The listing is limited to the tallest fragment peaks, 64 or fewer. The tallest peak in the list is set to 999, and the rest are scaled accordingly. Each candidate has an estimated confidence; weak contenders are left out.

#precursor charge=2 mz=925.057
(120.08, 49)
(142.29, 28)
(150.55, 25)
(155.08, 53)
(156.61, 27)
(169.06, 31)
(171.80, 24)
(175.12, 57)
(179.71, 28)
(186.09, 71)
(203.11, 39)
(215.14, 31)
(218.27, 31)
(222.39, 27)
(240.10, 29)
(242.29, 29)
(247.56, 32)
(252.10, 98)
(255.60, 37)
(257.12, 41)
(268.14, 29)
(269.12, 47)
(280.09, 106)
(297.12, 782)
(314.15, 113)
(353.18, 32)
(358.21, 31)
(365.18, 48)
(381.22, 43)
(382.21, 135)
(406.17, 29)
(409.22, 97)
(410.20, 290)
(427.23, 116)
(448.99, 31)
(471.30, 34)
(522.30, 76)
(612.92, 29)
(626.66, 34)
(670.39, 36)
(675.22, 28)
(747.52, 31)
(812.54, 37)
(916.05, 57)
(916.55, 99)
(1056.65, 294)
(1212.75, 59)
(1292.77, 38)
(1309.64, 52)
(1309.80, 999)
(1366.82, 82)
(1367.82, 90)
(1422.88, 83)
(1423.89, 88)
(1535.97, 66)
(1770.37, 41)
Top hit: (cam)-QQLIPGVPFLLQALVR - 70%
Assignments:
* 120.08 = Imm-F
* 155.08 = internal-PG
* 175.12 = y1
* 186.09 = b1
* 297.12 = b2-NH3
* 314.15 = b2
* 358.21 = internal-PFL
* 409.22 = b3-H2O
* 410.20 = b3-NH3
* 427.23 = b3
* 471.30 = internal-PFLL
* 522.30 = b4-H2O
* 670.39 = internal-PFLLQA
* 812.54 = y7
* 916.05 = p-H2O^2
* 916.55 = p-NH3^2
* 1056.65 = y9
* 1212.75 = y11
* 1292.77 = y12-NH3
* 1309.80 = y12
* 1422.88 = y13
* 1423.89 = y13 iso1
* 1535.97 = y14

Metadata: Peptides were generated by digestion with trypsin. Analysis was carried out on Q Exactive.